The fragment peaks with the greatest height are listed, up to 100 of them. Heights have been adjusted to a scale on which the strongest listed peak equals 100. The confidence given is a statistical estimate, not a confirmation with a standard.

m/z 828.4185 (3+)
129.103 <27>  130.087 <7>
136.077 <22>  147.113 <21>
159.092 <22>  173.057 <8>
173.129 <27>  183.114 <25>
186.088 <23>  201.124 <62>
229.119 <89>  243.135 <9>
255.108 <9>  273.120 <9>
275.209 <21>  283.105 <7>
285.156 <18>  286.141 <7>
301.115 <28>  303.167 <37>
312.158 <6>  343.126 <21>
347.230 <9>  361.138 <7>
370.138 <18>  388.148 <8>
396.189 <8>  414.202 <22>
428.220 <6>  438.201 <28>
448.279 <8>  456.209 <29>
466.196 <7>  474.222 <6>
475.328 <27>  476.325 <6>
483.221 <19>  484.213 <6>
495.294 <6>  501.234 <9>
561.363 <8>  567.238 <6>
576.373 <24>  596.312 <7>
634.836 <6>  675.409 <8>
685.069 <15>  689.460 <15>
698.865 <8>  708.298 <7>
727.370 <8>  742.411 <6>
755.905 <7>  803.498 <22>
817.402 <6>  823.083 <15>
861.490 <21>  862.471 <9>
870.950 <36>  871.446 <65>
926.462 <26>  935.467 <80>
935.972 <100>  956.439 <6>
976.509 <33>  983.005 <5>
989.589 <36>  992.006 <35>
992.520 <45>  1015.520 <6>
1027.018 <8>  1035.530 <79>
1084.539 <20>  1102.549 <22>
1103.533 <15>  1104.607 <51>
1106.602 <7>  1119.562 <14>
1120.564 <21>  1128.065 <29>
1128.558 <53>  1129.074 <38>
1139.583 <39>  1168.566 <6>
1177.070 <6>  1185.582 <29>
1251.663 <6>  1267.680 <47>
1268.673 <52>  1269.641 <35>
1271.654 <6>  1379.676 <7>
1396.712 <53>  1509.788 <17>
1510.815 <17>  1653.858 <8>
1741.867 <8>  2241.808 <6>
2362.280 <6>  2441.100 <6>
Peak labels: 147.113 [y1 +K]; 275.209 [y2 +K]; 475.328 [y4 +SL]; 576.373 [y5 +T]; 689.460 [y6 +L]; 803.498 [y7 +N]; 989.589 [y8 +W]; 495.294 [y8++]; 1104.607 [y9 +D]; 1267.680 [y10 +Y]; 1396.712 [y11 +E]; 698.865 [y11++]; 1509.788 [y12 +I]; 1653.858 [y14 +GS]; 870.950 [y15++ +S]; 935.467 [y16++ +E]; 992.006 [y17++ +I]; 1035.530 [y18++ +S]; 1128.065 [y20++ +GQ]; 1185.582 [y21++ +D]; 229.119 [b2 +ID]; 286.141 [b3 +G]; 414.202 [b4 +Q]; 501.234 [b5 +S]; 129.103 [y1-H2O]; 130.087 [y1-NH3]; 1379.676 [y11-NH3]; 926.462 [y16-H2O++]; 983.005 [y17-H2O++]; 1027.018 [y18-NH3++]; 1119.562 [y20-NH3++]; 1177.070 [y21-NH3++]; 396.189 [b4-H2O]; 483.221 [b5-H2O]; 484.213 [b5-NH3]; 596.312 [b6-H2O]; 956.439 [b10-H2O]; 201.124 [a2]; 173.057 [int. DG]; 186.088 [int. GQ]; 243.135 [int. IE]; 255.108 [int. GQS-H2O]; 273.120 [int. GQS]; 301.115 [int. DGQ]; 361.138 [int. ESGS]; 388.148 [int. DGQS]; 136.077 [imm(Y)]; 159.092 [imm(W)]; 871.446 [y15++ isotope]; 935.972 [y16++ isotope]; 1128.558 [y20++ isotope]; 1268.673 [y10 isotope]
Shortlist:
* IDGQSIESGSIEYDWNLTSLKK: 99%
Chemical formula: C109H171N27O39
Monoisotopic mass: 2482.2227 Da
Precursor mass error: +4.4 ppm
Intensity explained: 66%
Cleavages seen: 19 of 21
Residues the ladder does not order: G9-S10, S19-L20

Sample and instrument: The sample was sourced from Homo sapiens. Proteolysis was carried out with trypsin. Method used for fragmentation: HCD.